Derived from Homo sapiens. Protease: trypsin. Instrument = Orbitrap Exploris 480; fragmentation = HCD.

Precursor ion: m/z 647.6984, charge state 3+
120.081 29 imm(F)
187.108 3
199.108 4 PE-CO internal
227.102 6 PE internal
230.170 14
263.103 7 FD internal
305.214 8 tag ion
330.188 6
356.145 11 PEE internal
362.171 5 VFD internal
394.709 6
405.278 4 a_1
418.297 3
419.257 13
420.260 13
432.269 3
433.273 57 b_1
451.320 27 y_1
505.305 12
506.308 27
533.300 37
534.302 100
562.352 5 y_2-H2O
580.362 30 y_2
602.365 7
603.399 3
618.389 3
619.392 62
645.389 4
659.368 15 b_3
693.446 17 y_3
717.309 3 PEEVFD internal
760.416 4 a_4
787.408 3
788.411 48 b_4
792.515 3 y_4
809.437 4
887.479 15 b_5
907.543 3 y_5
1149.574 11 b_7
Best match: (+304.21)-QPEEVFDVLEK(+304.21) (prob. 99%)
Elemental formula: C76[13C]14H143N15[15N]4O27; Bond coverage: 9 of 10; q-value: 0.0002; Residues the ladder does not order: P2-E3